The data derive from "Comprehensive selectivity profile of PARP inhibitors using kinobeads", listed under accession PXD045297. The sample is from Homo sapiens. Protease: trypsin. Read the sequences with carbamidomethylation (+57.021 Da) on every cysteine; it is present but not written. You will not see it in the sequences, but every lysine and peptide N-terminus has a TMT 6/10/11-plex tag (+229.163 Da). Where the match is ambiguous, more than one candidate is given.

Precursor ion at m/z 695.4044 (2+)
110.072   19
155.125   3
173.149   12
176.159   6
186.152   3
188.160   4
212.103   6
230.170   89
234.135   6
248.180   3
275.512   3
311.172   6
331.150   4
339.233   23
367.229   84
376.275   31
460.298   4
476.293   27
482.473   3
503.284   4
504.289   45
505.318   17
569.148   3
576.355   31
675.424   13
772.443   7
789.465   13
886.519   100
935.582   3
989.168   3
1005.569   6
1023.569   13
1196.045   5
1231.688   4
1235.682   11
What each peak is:
mz,ion
886.519,y6
230.170,intact tag
367.229,b1
504.289,b2
576.355,y3
376.275,y1
476.293,a2
339.233,a1
110.072,H immonium
505.318,y2
789.465,y5
1023.569,y7
675.424,y4
772.443,y5-NH3
311.172,int PNV
1005.569,y7-H2O
212.103,int PN
503.284,y7-H2O 2+
Candidates:
- HHPNVAEK | 0.99
PTMs: only the fixed ones | Calculated monoisotopic mass: 1388.7930 Da | Backbone bonds with an ion: 7 of 7 | Neutral mass: 1388.794 Da | Termini: one end was not made by the enzyme | Residues the ladder does not order: none